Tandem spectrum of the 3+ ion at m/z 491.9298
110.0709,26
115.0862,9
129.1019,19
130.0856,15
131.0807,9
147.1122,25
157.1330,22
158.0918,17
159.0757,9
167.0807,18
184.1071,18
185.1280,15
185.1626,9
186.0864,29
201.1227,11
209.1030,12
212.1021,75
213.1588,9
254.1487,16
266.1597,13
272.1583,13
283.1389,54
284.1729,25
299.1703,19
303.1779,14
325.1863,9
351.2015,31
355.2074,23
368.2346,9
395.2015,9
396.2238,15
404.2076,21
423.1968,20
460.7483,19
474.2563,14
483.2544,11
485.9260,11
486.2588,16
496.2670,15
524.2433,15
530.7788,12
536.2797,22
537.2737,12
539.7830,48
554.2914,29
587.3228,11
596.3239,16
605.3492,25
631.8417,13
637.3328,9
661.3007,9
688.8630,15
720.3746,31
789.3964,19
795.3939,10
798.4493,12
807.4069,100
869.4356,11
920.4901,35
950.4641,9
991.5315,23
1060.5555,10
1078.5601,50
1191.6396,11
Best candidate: LQTARPSDSQSKR, probable, 85%
PTMs: none; Molecular formula: C59H104N22O22; Mass error: -1.3 ppm; Bond coverage: 4 of 12; Source protein: Dual specificity protein phosphatase 16 (DUSP16, Q9BY84); Position in protein: 471-483; Observed mass: 1472.768 Da; Order not fixed by the main ion series: L1-A4, R5-P6, S9-R13
Explained peaks:
158.09 → y1-NH3
303.18 → y5^2+
325.19 → b3-H2O
395.20 → y7-H2O^2+
396.22 → b4-H2O
404.21 → y7^2+
485.93 → prec-H2O^3+
486.26 → prec-NH3^3+
530.78 → y9^2+
587.32 → y5-H2O
605.35 → y5
720.37 → y6
789.40 → y7-H2O
807.41 → y7
869.44 → b8
1060.56 → y9

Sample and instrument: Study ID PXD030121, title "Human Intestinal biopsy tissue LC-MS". Organism: Homo sapiens. The sample: material: colon biopsy tissue; clinical group: severe ulcerative colitis; treatment: none (no infliximab history). The digestion used trypsin. Instrument: Orbitrap Exploris 480; fragmentation: HCD.